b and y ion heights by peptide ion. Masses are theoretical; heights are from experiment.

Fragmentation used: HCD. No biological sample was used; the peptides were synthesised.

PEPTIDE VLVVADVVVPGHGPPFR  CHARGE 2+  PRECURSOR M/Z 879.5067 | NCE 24
Masse 213.160 Int. 16.9 <b2>
Masse 312.228 Int. 19.5 <b3>
Masse 411.297 Int. 23.5 <b4>
Masse 516.293 Int. 13.3 <y4>
Masse 573.314 Int. 16.7 <y5>
Masse 597.361 Int. 21.6 <b6>
Masse 696.429 Int. 38.2 <b7>
Masse 723.896 Int. 31.7 <y14²⁺>
Masse 773.430 Int. 16.9 <y15²⁺>
Masse 795.497 Int. 40.4 <b8>
Masse 864.448 Int. 100.0 <y8>
Masse 894.566 Int. 15.0 <b9>
Masse 963.516 Int. 37.0 <y9>
Masse 1062.584 Int. 35.8 <y10>
Masse 1161.653 Int. 12.0 <y11>
Masse 1276.680 Int. 26.2 <y12>
Masse 1347.717 Int. 17.7 <y13>

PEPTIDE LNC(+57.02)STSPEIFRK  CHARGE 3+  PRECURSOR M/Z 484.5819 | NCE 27
Masse 147.113 Int. 4.8 <y1>
Masse 228.134 Int. 29.2 <b2>
Masse 282.187 Int. 6.1 <y4²⁺>
Masse 303.214 Int. 3.5 <y2>
Masse 388.165 Int. 7.6 <b3>
Masse 395.235 Int. 54.7 <y6²⁺>
Masse 438.751 Int. 17.0 <y7²⁺>
Masse 450.282 Int. 17.5 <y3>
Masse 489.274 Int. 16.3 <y8²⁺>
Masse 532.790 Int. 38.5 <y9²⁺>
Masse 563.366 Int. 20.2 <y4>
Masse 612.806 Int. 100.0 <y10²⁺>
Masse 653.316 Int. 2.6 <b11²⁺>
Masse 663.277 Int. 2.0 <b6>
Masse 669.827 Int. 66.4 <y11²⁺>
Masse 692.409 Int. 11.6 <y5>
Masse 789.462 Int. 48.0 <y6>
Masse 876.494 Int. 16.2 <y7>
Masse 977.541 Int. 14.1 <y8>
Masse 1064.573 Int. 9.8 <y9>

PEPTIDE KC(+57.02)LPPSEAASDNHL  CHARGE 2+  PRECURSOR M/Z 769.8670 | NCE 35
Masse 269.161 Int. 21.0 <y2>
Masse 289.133 Int. 32.7 <b2>
Masse 383.204 Int. 15.1 <y3>
Masse 402.217 Int. 49.8 <b3>
Masse 498.231 Int. 5.8 <y4>
Masse 499.270 Int. 3.2 <b4>
Masse 520.736 Int. 6.4 <y10²⁺>
Masse 569.262 Int. 55.6 <y11²⁺>
Masse 585.263 Int. 13.8 <y5>
Masse 656.300 Int. 11.3 <y6>
Masse 704.320 Int. 3.9 <b13²⁺>
Masse 727.337 Int. 12.2 <y7>
Masse 856.380 Int. 4.5 <y8>
Masse 883.434 Int. 1.6 <b8>
Masse 943.412 Int. 13.4 <y9>
Masse 954.471 Int. 2.1 <b9>
Masse 1040.464 Int. 34.9 <y10>
Masse 1137.517 Int. 100.0 <y11>
Masse 1156.530 Int. 2.5 <b11>
Masse 1250.601 Int. 9.0 <y12>
Masse 1270.573 Int. 8.1 <b12>
Masse 1410.632 Int. 3.1 <y13>

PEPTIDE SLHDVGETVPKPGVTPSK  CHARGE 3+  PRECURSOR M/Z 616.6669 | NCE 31
Masse 147.113 Int. 32.1 <y1>
Masse 201.123 Int. 17.2 <b2>
Masse 331.198 Int. 37.2 <y3>
Masse 338.182 Int. 23.9 <b3>
Masse 343.198 Int. 20.8 <y7²⁺>
Masse 432.245 Int. 9.7 <y4>
Masse 453.209 Int. 23.8 <b4>
Masse 455.771 Int. 38.8 <y9²⁺>
Masse 552.278 Int. 35.0 <b5>
Masse 555.830 Int. 10.4 <y11²⁺>
Masse 648.862 Int. 14.2 <y13²⁺>
Masse 685.388 Int. 100.0 <y7>
Masse 698.396 Int. 13.0 <y14²⁺>
Masse 738.342 Int. 42.5 <b7>
Masse 755.909 Int. 43.1 <y15²⁺>
Masse 759.402 Int. 8.2 <b15²⁺>
Masse 824.439 Int. 37.7 <y16²⁺>
Masse 839.389 Int. 35.2 <b8>
Masse 910.536 Int. 78.6 <y9>
Masse 938.458 Int. 18.9 <b9>
Masse 1009.604 Int. 7.5 <y10>

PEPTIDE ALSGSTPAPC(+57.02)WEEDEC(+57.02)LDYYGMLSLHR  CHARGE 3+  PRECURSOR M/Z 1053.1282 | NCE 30
Masse 175.119 Int. 31.9 <y1>
Masse 185.128 Int. 37.7 <b2>
Masse 272.160 Int. 12.8 <b3>
Masse 312.178 Int. 34.1 <y2>
Masse 329.182 Int. 12.1 <b4>
Masse 425.262 Int. 16.4 <y3>
Masse 488.755 Int. 5.6 <y8²⁺>
Masse 512.294 Int. 48.9 <y4>
Masse 517.262 Int. 5.5 <b6>
Masse 570.287 Int. 5.8 <y9²⁺>
Masse 625.378 Int. 38.1 <y5>
Masse 756.419 Int. 6.1 <y6>
Masse 813.440 Int. 100.0 <y7>
Masse 976.503 Int. 59.5 <y8>
Masse 1139.567 Int. 59.6 <y9>
Masse 1237.016 Int. 46.6 <y19²⁺>
Masse 1254.594 Int. 38.3 <y10>
Masse 1321.061 Int. 17.6 <y21²⁺>
Masse 1367.678 Int. 14.1 <y11>
Masse 1527.708 Int. 13.5 <y12>

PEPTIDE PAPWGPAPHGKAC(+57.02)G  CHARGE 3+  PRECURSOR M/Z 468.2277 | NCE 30
Masse 169.097 Int. 71.8 <b2>
Masse 236.070 Int. 22.7 <y2>
Masse 266.150 Int. 2.3 <b3>
Masse 307.107 Int. 10.1 <y3>
Masse 315.145 Int. 14.6 <y6²⁺>
Masse 363.671 Int. 45.5 <y7²⁺>
Masse 399.190 Int. 3.3 <y8²⁺>
Masse 435.202 Int. 6.8 <y4>
Masse 447.716 Int. 31.3 <y9²⁺>
Masse 476.227 Int. 100.0 <y10²⁺>
Masse 492.223 Int. 44.9 <y5>
Masse 509.251 Int. 40.6 <b5>
Masse 569.267 Int. 73.0 <y11²⁺>
Masse 606.303 Int. 7.6 <b6>
Masse 617.793 Int. 68.9 <y12²⁺>
Masse 629.282 Int. 24.5 <y6>
Masse 653.311 Int. 8.7 <y13²⁺>
Masse 677.341 Int. 3.1 <b7>
Masse 726.335 Int. 69.1 <y7>
Masse 774.393 Int. 3.2 <b8>
Masse 797.372 Int. 7.9 <y8>
Masse 894.425 Int. 23.8 <y9>
Masse 951.447 Int. 62.4 <y10>
Masse 1137.526 Int. 12.9 <y11>

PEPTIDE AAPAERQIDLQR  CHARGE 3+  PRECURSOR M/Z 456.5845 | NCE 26
Masse 143.081 Int. 9.2 <b2>
Masse 175.119 Int. 0.8 <y1>
Masse 303.178 Int. 0.7 <y2>
Masse 416.262 Int. 7.3 <y3>
Masse 464.770 Int. 1.9 <y7²⁺>
Masse 529.291 Int. 13.7 <y8²⁺>
Masse 531.289 Int. 5.3 <y4>
Masse 564.810 Int. 35.4 <y9²⁺>
Masse 613.336 Int. 100.0 <y10²⁺>
Masse 648.855 Int. 0.7 <y11²⁺>

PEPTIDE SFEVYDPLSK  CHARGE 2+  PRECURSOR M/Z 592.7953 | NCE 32
Masse 147.113 Int. 3.3 <y1>
Masse 234.145 Int. 15.7 <y2>
Masse 235.108 Int. 66.9 <b2>
Masse 347.229 Int. 2.5 <y3>
Masse 361.690 Int. 3.6 <y6²⁺>
Masse 364.150 Int. 38.8 <b3>
Masse 411.224 Int. 1.1 <y7²⁺>
Masse 444.282 Int. 100.0 <y4>
Masse 463.219 Int. 4.6 <b4>
Masse 475.745 Int. 0.5 <y8²⁺>
Masse 549.279 Int. 0.7 <y9²⁺>
Masse 559.309 Int. 19.5 <y5>
Masse 722.372 Int. 54.2 <y6>
Masse 821.440 Int. 47.2 <y7>
Masse 950.483 Int. 57.0 <y8>
Masse 1097.551 Int. 0.8 <y9>